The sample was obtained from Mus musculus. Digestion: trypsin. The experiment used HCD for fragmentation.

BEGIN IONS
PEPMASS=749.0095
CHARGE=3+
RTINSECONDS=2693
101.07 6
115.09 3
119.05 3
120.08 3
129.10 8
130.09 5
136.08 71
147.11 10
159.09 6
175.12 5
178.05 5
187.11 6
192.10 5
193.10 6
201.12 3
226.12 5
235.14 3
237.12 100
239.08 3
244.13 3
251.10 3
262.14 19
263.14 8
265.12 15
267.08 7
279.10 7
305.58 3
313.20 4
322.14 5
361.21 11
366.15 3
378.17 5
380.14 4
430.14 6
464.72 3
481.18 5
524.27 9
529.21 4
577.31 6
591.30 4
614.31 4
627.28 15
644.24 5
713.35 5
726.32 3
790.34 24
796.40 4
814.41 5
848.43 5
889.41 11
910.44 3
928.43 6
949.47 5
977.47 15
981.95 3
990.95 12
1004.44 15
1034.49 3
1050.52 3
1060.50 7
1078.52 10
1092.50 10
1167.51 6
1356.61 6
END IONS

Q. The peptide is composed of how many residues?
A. Residues: 19.

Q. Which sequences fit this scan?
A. TYGVRPSSETYDVYCYVDK - secure, 99%

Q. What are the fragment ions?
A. 147.11 y1 | 262.14 y2 | 361.21 y3 | 524.27 y4 | 627.28 y5 | 790.34 y6 | 889.41 y7 | 1004.44 y8 | 1167.51 y9 | 990.95 y17^2 | 265.12 b2 | 322.14 b3 | 577.31 b5 | 848.43 b8 | 977.47 b9 | 1078.52 b10 | 1356.61 b12 | 129.10 y1-H2O | 130.09 y1-NH3 | 244.13 y2-H2O | 981.95 y17-H2O^2 | 1060.50 b10-H2O | 237.12 a2 | 949.47 a9 | 1050.52 a10 | 235.14 internal-VY-CO | 239.08 internal-YC-CO | 251.10 internal-YD-CO | 263.14 internal-VY | 267.08 internal-YC | 279.10 internal-YD | 313.20 internal-GVR | 366.15 internal-VYC | 378.17 internal-YDV | 380.14 internal-TYD | 430.14 internal-YCY | 481.18 internal-DVYC | 529.21 internal-VYCY | 136.08 Imm-Y